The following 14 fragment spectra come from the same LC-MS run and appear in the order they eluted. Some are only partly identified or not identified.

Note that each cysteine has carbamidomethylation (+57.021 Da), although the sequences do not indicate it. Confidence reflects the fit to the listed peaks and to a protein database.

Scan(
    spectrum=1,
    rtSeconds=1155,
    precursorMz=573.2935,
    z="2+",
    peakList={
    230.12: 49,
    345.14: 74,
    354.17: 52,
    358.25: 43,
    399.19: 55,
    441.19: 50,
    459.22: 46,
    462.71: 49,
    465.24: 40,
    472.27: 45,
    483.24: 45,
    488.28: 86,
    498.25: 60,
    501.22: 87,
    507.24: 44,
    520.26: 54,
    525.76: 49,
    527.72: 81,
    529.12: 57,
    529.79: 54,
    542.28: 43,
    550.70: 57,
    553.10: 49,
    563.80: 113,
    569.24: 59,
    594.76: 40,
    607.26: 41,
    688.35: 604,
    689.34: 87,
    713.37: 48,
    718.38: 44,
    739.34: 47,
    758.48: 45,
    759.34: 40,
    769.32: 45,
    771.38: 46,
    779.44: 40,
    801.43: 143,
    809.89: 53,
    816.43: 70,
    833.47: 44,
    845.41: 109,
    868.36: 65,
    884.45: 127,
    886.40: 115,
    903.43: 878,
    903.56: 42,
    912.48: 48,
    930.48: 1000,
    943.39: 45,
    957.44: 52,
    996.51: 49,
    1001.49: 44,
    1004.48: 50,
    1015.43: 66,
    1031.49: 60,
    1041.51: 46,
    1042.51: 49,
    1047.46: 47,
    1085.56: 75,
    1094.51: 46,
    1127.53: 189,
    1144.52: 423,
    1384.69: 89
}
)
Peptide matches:
1. SQELEALEAR: highly likely, 95%
Backbone bonds with an ion: 4 of 9
From protein: Uncharacterized protein (PDIGIT_LOCUS1419, A0A9W4U1R7)
Protein positions: 67-76
Ion assignments: 441.19: b4-NH3, 488.28: y4, 542.28: y5-NH3, 688.35: y6, 771.38: b7, 930.48: y8, 1041.51: y9-NH3, 1042.51: y9-NH3 M+1

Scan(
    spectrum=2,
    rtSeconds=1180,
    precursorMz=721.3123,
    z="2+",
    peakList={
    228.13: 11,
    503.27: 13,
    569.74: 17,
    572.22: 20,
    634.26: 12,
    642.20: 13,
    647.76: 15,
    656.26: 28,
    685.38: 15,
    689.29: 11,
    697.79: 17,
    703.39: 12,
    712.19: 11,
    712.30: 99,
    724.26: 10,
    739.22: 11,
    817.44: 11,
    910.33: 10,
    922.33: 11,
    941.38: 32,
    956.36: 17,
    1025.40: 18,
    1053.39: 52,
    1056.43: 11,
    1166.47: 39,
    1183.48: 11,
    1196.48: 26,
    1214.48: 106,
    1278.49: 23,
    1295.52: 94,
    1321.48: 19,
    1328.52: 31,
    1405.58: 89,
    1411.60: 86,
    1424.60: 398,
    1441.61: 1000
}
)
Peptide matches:
1. LNASDANSLNIEK plus an iron(III) ion in place of three protons (+52.911 Da), site not determined: highly likely, 90%
From protein: Transaldolase (PDIGIT_LOCUS14027, A0A9W4UTG1)
Protein positions: 264-276
Ion assignments: 228.13: b2, 572.22: y10^2+, 656.26: y12-NH3^2+, 685.38: y6-H2O, 703.39: y6, 712.30: precursor-H2O^2+, 739.22: b7, 817.44: y7, 922.33: b9-NH3, 1053.39: b10, 1056.43: y9, 1166.47: b11, 1196.48: y11-H2O, 1214.48: y11, 1278.49: b12-NH3, 1295.52: b12, 1328.52: y12, 1441.61: precursor

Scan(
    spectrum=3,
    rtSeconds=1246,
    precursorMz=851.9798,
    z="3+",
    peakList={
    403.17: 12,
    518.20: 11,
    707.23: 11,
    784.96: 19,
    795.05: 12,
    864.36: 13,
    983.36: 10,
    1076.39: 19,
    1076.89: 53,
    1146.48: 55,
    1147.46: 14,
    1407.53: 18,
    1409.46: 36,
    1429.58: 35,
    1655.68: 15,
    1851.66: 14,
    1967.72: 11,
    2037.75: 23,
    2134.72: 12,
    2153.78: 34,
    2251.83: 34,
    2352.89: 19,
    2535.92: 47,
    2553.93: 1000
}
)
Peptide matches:
1. SDTVDADAAPEPADPTDDDTPEEK and an iron(III) ion in place of three protons (+52.911 Da), position not fixed by the fragments: about even, 40%
Ion assignments: 518.20: b5, 983.36: y18^2+, 1076.39: y20^2+, 1146.48: y10, 1429.58: y13, 2134.72: y20-NH3, 2553.93: precursor

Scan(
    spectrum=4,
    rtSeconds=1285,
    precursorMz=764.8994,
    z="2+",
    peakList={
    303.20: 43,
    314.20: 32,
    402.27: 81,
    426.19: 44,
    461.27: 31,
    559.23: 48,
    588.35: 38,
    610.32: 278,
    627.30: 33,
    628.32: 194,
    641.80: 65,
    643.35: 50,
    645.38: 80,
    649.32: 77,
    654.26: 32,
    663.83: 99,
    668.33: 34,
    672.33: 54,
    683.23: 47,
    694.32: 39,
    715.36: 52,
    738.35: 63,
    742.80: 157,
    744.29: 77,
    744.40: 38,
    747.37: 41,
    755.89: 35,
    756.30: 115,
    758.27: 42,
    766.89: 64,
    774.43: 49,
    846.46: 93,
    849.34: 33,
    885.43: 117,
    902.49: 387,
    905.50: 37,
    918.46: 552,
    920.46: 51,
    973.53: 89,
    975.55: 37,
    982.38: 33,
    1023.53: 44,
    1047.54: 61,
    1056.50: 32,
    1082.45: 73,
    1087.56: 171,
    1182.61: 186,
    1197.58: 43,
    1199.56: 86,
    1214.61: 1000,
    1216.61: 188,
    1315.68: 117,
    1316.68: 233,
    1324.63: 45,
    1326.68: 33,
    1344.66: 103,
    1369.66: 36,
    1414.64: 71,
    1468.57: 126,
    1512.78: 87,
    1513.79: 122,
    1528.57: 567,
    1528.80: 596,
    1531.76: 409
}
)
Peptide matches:
1. AIEPAQPTAGMNSLK as its M+1 isotope: less likely, 35%
Ion assignments: 461.27: y4, 610.32: b6, 649.32: y6, 663.83: y13-NH3^2+, 672.33: y13^2+, 755.89: precursor-NH3^2+, 918.46: y9, 1197.58: y12-NH3, 1214.61: y12

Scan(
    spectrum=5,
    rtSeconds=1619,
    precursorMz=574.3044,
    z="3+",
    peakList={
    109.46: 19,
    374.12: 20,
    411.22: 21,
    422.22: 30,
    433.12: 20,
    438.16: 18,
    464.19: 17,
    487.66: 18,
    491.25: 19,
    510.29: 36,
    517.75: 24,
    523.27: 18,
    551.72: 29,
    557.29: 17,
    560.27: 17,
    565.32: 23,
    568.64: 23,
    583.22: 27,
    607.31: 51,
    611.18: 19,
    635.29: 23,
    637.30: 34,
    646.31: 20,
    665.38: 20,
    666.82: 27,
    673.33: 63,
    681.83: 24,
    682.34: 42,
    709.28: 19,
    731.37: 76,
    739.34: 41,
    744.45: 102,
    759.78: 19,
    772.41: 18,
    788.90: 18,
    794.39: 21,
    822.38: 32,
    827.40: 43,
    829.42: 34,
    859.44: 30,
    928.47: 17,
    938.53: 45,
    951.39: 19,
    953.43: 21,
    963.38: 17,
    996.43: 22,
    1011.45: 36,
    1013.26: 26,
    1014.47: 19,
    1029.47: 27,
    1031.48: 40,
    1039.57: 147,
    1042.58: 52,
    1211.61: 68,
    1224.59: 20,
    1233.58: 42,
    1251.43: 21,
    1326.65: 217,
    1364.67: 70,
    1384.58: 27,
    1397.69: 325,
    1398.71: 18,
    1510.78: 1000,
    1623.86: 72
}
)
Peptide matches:
1. PIIADGDTGHGGLSAVIK: almost certain, 99%
Backbone bonds with an ion: 12 of 17
From protein: methylisocitrate lyase (PDIGIT_LOCUS1360, A0A9W4U4R8)
Protein positions: 227-244
Ion assignments: 510.29: b5, 517.75: b11^2+, 568.64: precursor-NH3^3+, 637.30: b14-H2O^2+, 646.31: b14^2+, 681.83: b15^2+, 682.34: b7, 731.37: b16^2+, 744.45: y8, 822.38: b9-H2O, 938.53: y10, 1039.57: y11, 1211.61: y13, 1326.65: y14, 1397.69: y15, 1510.78: y16, 1623.86: y17

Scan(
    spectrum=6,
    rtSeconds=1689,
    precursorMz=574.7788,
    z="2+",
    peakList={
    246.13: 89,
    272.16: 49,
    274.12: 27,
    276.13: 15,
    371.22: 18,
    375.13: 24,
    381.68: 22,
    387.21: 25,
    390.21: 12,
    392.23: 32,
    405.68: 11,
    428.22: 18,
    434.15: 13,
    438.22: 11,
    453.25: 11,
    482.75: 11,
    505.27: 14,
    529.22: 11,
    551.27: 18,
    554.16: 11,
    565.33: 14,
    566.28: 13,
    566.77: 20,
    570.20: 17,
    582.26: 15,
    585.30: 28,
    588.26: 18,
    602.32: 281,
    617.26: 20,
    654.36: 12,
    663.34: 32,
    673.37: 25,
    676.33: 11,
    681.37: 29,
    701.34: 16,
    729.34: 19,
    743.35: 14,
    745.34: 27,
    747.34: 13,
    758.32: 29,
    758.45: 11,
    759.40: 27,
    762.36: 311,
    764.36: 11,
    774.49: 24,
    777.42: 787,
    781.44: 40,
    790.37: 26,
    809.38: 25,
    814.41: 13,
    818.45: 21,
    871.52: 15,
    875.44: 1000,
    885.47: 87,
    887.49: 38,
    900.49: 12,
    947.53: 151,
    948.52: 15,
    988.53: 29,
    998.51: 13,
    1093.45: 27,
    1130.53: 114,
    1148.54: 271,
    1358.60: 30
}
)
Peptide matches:
1. CILCPNPFK: almost certain, 99%
Backbone bonds with an ion: 6 of 8
From protein: Band 7 domain-containing protein (PDIGIT_LOCUS8537, A0A9W4UGB0)
Protein positions: 146-154
Ion assignments: 246.13: a2, 274.12: b2, 381.68: y6^2+, 387.21: b3, 438.22: y7^2+, 505.27: y4, 529.22: b4-H2O, 566.28: precursor-NH3^2+, 585.30: y5-NH3, 602.32: y5, 745.34: y6-NH3, 758.32: b6, 762.36: y6, 875.44: y7, 988.53: y8

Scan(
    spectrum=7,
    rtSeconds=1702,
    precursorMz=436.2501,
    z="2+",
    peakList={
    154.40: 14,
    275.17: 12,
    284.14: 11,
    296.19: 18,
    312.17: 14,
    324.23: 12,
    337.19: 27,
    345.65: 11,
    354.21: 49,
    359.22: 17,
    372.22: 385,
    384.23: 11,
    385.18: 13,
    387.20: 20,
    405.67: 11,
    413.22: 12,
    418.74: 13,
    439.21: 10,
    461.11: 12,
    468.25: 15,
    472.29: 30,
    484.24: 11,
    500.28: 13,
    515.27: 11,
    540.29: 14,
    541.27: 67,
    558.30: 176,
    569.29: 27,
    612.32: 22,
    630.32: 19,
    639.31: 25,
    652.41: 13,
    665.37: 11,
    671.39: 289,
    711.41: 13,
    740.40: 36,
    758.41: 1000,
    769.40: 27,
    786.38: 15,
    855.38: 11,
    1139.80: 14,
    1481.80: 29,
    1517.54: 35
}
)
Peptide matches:
1. ISLWPAGK: almost certain, 99%
Backbone bonds with an ion: 5 of 7
From protein: GH16 domain-containing protein (PDIGIT_LOCUS7743, A0A9W4UG19)
Protein positions: 253-260
Ion assignments: 275.17: y3, 284.14: internal WP, 296.19: b3-H2O, 354.21: y4-H2O, 372.22: y4, 468.25: internal LWPA, 500.28: b4, 541.27: y5-NH3, 558.30: y5, 671.39: y6, 740.40: y7-H2O, 758.41: y7

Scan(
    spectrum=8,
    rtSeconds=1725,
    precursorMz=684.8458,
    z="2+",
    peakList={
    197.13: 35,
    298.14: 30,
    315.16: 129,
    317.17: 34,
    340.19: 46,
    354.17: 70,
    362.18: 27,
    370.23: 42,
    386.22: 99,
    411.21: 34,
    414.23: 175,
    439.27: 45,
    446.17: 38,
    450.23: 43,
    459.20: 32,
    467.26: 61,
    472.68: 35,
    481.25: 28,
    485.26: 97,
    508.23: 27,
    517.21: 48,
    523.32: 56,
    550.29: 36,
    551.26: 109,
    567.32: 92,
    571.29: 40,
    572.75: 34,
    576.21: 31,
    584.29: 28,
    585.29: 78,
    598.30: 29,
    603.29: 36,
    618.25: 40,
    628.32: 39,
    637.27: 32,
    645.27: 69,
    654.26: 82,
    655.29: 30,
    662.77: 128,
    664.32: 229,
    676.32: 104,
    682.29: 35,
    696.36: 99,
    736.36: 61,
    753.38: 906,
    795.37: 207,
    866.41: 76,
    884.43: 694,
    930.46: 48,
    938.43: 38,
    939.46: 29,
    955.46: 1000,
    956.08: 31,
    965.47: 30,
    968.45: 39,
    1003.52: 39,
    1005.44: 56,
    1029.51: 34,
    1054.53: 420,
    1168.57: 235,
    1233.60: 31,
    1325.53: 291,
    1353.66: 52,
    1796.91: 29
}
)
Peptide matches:
1. SLNVAMGEQVHIA: almost certain, 99%
Backbone bonds with an ion: 9 of 12
From protein: Cyanide hydratase (PDIGIT_LOCUS6106, A0A9W4UBP4)
Protein positions: 173-185
Ion assignments: 298.14: b3-NH3, 315.16: b3, 340.19: y3, 414.23: b4, 439.27: y4, 467.26: b5-H2O, 485.26: b5, 550.29: y5-NH3, 567.32: y5, 598.30: b6-H2O, 696.36: y6, 736.36: y7-NH3, 753.38: y7, 866.41: y8-H2O, 884.43: y8, 938.43: y9-NH3, 955.46: y9, 1029.51: b10, 1054.53: y10, 1168.57: y11

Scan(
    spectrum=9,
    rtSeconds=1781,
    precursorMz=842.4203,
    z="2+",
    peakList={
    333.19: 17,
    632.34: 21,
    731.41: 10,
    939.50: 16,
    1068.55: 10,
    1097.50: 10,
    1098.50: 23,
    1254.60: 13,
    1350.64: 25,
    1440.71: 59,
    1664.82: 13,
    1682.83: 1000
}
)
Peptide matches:
1. LESVDAEHAVLADWK as its M+1 isotope: highly likely, 90%
Backbone bonds with an ion: 7 of 14
From protein: Coatomer subunit epsilon (PDIGIT_LOCUS5408, A0A9W4UAJ2)
Protein positions: 262-276
Ion assignments: 333.19: y2, 632.34: y5, 731.41: y6, 939.50: y8, 1068.55: y9, 1254.60: y11, 1350.64: b13, 1440.71: y13, 1682.83: precursor

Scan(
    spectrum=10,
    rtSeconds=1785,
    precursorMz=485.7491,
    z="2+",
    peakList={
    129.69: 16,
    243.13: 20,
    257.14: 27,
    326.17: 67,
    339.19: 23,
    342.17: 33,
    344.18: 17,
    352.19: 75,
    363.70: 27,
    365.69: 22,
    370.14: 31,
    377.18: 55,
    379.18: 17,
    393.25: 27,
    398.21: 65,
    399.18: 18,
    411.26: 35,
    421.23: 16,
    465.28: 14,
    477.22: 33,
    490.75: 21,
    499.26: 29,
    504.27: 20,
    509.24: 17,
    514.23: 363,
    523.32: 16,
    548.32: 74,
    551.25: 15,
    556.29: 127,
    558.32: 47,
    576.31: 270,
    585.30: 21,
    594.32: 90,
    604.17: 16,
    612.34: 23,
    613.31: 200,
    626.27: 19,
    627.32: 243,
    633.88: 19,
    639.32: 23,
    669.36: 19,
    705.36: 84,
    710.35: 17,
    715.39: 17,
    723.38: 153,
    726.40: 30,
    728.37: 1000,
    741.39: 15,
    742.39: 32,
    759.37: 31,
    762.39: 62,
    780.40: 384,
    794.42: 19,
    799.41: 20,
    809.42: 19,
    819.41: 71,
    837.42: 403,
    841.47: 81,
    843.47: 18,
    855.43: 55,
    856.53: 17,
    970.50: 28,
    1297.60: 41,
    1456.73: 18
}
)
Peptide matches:
1. ELTIHFGGP: almost certain, 99%
Backbone bonds with an ion: 7 of 8
From protein: Fatty acid synthase subunit beta (PDIGIT_LOCUS13349, A0A9W4UNV6)
Protein positions: 1739-1747
Ion assignments: 243.13: b2, 326.17: b3-H2O, 344.18: b3, 377.18: y4, 398.21: internal IHF, 421.23: y8^2+, 465.28: internal LTIH, 514.23: y5, 576.31: b5-H2O, 594.32: b5, 627.32: y6, 710.35: y7-H2O, 723.38: b6-H2O, 728.37: y7, 741.39: b6, 780.40: b7-H2O, 837.42: b8-H2O, 855.43: b8, 970.50: precursor

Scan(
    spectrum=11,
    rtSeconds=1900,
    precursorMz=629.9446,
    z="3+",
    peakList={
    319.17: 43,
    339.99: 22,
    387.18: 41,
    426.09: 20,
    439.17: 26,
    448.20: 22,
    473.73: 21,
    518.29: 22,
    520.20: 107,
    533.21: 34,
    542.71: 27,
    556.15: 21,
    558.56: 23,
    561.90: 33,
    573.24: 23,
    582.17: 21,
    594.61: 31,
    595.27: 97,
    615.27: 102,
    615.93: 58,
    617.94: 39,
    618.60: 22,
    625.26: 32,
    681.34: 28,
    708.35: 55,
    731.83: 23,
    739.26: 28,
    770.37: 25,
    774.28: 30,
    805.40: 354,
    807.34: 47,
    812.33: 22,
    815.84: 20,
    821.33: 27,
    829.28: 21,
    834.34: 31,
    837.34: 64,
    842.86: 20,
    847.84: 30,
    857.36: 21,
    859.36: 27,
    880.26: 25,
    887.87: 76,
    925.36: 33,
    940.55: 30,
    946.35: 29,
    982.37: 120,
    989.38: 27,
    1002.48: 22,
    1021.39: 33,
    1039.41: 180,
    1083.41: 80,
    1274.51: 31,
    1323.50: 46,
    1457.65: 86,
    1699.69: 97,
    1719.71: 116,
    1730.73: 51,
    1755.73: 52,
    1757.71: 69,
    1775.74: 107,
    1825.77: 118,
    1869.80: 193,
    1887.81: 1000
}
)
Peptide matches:
1. LGSEVESIGGTPIFEDGK and an iron(III) ion in place of three protons (+52.911 Da), position not fixed by the fragments: highly likely, 90%
From protein: CBS-domain-containing protein (PDIGIT_LOCUS11609, A0A9W4XUU2)
Protein positions: 507-524
Ion assignments: 319.17: y3, 387.18: b4, 448.20: y4, 473.73: y9-NH3^2+, 573.24: y16^3+, 595.27: y5, 708.35: y6, 805.40: y7, 807.34: y15-NH3^2+, 815.84: y15^2+, 859.36: y16^2+, 887.87: y17^2+, 925.36: b9, 982.37: b10, 1002.48: y10-H2O, 1083.41: b11, 1699.69: y16-H2O, 1757.71: y17-NH3, 1887.81: precursor

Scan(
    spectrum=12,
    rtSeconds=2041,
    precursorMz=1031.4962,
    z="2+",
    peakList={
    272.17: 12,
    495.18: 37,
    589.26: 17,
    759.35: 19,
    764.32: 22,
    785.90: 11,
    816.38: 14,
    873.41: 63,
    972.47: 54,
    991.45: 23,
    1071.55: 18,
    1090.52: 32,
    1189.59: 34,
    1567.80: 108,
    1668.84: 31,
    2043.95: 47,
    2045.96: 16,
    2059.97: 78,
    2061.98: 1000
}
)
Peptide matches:
1. MFDTPATNLVVGGAVSDDPR: almost certain, 99%
Backbone bonds with an ion: 10 of 19
From protein: Peptide hydrolase (PDIGIT_LOCUS4052, A0A9W4U9T4)
Protein positions: 851-870
Ion assignments: 272.17: y2, 495.18: b4, 589.26: y5, 759.35: y7, 764.32: b7, 816.38: y8, 873.41: y9, 972.47: y10, 991.45: b9, 1071.55: y11, 1090.52: b10, 1189.59: b11, 1567.80: y16, 1668.84: y17, 2061.98: precursor

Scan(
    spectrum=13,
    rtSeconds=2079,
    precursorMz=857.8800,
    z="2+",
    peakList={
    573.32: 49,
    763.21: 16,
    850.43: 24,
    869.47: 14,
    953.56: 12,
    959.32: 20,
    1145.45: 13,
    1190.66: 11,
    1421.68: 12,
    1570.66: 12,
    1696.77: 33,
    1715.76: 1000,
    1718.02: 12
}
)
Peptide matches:
1. MYDVAEPVALPELSK with an iron(III) ion in place of three protons (+52.911 Da) (unlocalised): about even, 40%
Ion assignments: 573.32: y5, 953.56: y9

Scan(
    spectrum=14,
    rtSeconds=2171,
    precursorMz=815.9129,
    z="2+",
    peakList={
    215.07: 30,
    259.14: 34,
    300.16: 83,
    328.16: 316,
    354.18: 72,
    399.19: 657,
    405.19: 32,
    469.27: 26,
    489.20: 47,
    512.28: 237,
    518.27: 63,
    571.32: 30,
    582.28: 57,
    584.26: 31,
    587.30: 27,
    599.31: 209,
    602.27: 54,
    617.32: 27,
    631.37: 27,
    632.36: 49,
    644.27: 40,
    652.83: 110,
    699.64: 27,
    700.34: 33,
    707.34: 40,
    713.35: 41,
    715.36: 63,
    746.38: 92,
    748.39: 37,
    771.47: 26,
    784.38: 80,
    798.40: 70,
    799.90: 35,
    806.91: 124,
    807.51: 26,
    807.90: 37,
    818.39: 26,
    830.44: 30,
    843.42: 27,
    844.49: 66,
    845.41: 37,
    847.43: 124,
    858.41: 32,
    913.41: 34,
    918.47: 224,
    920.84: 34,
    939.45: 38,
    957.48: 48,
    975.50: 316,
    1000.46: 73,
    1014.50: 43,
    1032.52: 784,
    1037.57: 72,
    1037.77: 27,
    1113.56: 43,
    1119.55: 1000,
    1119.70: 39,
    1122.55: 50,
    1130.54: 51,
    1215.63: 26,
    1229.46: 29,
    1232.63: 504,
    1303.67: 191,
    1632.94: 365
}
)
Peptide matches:
1. [+43.0058]-GNLALSGGATDILEEK: highly likely, 90%
Backbone bonds with an ion: 12 of 15
From protein: Uncharacterized protein (PDIGIT_LOCUS9359, A0A9W4UHV2)
Protein positions: 48-63
Ion assignments: 215.07: b2, 300.16: a3, 328.16: b3, 399.19: b4, 405.19: y3, 512.28: b5, 571.32: a6, 582.28: b6-NH3, 599.31: b6, 631.37: y5, 713.35: b8, 746.38: y6, 784.38: b9, 806.91: precursor-H2O^2+, 847.43: y7, 918.47: y8, 957.48: y9-H2O, 975.50: y9, 1000.46: b11, 1014.50: y10-H2O, 1032.52: y10, 1113.56: b12, 1119.55: y11, 1215.63: y12-NH3, 1232.63: y12, 1303.67: y13

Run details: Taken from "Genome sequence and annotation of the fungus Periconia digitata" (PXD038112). The origin of the sample is Periconia digitata. The sample was digested using trypsin. Acquisition was done on timsTOF Pro.